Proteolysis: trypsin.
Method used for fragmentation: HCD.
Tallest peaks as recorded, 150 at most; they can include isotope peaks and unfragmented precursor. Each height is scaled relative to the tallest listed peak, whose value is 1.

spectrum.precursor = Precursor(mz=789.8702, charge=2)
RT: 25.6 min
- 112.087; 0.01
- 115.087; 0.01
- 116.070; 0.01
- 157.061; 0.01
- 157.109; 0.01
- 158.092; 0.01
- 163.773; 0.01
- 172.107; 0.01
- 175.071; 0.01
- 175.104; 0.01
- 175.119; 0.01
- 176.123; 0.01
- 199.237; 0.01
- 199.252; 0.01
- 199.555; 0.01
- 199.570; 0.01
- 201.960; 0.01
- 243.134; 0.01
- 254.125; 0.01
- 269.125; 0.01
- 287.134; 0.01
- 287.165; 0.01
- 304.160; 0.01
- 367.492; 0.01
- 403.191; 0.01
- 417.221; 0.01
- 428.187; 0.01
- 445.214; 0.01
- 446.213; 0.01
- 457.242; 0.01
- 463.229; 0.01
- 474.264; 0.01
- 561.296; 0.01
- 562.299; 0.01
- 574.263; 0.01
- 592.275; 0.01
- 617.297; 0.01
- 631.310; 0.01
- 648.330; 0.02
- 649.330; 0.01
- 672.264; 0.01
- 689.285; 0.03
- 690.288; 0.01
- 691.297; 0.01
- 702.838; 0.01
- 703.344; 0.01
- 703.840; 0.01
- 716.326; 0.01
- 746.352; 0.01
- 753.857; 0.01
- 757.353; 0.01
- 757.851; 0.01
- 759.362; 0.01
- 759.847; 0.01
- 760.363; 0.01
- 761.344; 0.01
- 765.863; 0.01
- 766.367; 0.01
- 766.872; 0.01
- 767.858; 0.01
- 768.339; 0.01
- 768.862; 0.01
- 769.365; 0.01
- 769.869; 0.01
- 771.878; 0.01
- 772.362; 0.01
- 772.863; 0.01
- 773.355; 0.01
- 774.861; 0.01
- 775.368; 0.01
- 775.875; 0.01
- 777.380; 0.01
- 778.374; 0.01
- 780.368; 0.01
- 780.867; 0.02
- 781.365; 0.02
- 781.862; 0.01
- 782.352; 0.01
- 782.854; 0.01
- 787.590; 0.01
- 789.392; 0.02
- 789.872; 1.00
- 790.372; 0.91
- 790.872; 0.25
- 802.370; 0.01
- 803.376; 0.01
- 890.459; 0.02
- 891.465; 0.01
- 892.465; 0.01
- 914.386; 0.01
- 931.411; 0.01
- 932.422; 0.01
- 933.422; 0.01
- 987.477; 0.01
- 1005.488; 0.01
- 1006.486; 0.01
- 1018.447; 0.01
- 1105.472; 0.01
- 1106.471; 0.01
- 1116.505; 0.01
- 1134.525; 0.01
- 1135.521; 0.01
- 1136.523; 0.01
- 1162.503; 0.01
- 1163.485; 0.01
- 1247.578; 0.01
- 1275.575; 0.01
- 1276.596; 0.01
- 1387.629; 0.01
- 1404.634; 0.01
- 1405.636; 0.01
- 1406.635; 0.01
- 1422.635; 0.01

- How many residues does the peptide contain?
  Number of residues: 15.

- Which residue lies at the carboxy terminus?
  Arginine (R)

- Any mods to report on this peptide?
  Yes, it bears deamidation on Q14.

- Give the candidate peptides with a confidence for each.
  SSGGREDLESSGLQ[+0.9840]R
Estimated confidence: 99%

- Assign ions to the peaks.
  y1 = 175.119; y2 = 304.160; y4 = 474.264; y5 = 561.296; y6 = 648.330; y7 = 777.380; y8 = 890.459; y9 = 1005.488; y10 = 1134.525; y13(2+) = 702.838; y14(2+) = 746.352; b2 = 175.071; b5 = 445.214; b6 = 574.263; b7 = 689.285; b8 = 802.370; b9 = 931.411; b10 = 1018.447; b11 = 1105.472; b12 = 1162.503; b13 = 1275.575; b14 = 1404.634; y1-H2O = 157.109; y1-NH3 = 158.092; y2-NH3 = 287.134; y4-NH3 = 457.242; y6-NH3 = 631.310; y7-H2O = 759.362; y9-H2O = 987.477; y10-H2O = 1116.505; y13-NH3 = 1387.629; b2-H2O = 157.061; b5-NH3 = 428.187; b7-NH3 = 672.264; b9-NH3 = 914.386; a5 = 417.221; a13 = 1247.578; prec-H2O(2+) = 780.867; prec-NH3(2+) = 781.365; prec(2+) = 789.872; int LE = 243.134; R-NH3 immonium = 112.087; y1 13C = 176.123; b5 13C = 446.213; y5 13C = 562.299; y6 13C = 649.330; b7 13C = 690.288; b7 13C2 = 691.297; y13(2+) 13C = 703.344; y13(2+) 13C2 = 703.840; y7-H2O 13C = 760.363; prec-NH3(2+) 13C = 781.862; prec(2+) 13C = 790.372; prec(2+) 13C2 = 790.872; b8 13C = 803.376; y8 13C = 891.465; y8 13C2 = 892.465; b9 13C = 932.422; b9 13C2 = 933.422; y9 13C = 1006.486; b11 13C = 1106.471; y10 13C = 1135.521; y10 13C2 = 1136.523; b14 13C = 1405.636; b14 13C2 = 1406.635

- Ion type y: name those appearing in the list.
  y1, y2, y4, y5, y6, y7, y8, y9, y10, y13 and y14.

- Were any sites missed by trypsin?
  1 missed, following R5.